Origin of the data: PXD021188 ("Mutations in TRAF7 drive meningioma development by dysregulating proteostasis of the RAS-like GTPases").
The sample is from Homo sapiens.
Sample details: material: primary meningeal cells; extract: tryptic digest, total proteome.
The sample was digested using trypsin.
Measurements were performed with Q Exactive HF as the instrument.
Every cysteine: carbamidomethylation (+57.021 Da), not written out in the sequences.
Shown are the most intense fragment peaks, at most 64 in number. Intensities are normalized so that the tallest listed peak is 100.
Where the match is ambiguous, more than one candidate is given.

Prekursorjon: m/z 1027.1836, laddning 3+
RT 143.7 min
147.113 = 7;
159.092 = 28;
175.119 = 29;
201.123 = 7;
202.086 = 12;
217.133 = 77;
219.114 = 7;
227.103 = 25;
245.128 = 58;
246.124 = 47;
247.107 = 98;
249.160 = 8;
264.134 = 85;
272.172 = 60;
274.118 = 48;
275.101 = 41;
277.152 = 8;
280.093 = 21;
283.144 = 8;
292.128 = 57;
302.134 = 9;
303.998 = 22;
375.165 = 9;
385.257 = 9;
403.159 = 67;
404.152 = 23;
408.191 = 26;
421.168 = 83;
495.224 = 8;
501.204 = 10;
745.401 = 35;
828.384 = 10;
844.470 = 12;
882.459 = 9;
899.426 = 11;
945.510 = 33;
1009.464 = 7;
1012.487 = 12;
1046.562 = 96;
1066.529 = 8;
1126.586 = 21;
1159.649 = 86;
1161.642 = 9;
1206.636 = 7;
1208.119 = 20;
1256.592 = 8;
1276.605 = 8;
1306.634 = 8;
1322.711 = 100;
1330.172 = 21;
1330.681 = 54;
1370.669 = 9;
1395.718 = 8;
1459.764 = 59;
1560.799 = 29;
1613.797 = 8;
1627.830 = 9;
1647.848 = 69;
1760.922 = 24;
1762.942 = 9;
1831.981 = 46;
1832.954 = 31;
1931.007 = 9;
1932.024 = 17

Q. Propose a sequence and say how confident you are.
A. QYEPFYSSFVALSTHYITTVCSLIPR
ID confidence: almost certain

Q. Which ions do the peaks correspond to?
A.
  175.119 y1+
  272.172 y2+
  385.257 y3+
  745.401 y6+
  844.470 y7+
  945.510 y8+
  1046.562 y9+
  1159.649 y10+
  1322.711 y11+
  1459.764 y12+
  1560.799 y13+
  1647.848 y14+
  1760.922 y15+
  1831.981 y16+
  1931.007 y17+
  1126.586 y20++
  1208.119 y21++
  1330.172 y23++
  292.128 b2+
  421.168 b3+
  274.118 b2-H2O+
  275.101 b2-NH3+
  403.159 b3-H2O+
  404.152 b3-NH3+
  501.204 b4-NH3+
  264.134 a2+
  201.123 int. LS
  217.133 int. PF-CO
  227.103 int. EP
  245.128 int. PF
  249.160 int. YI-CO
  277.152 int. YI
  408.191 int. PFY
  495.224 int. PFYS
  1330.681 y23++ M+1
  1932.024 y17+ M+1

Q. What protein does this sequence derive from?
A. E3 ubiquitin-protein ligase UBR4 (UBR4, Q5T4S7), residues 69 to 94.

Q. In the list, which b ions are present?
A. b2 and b3.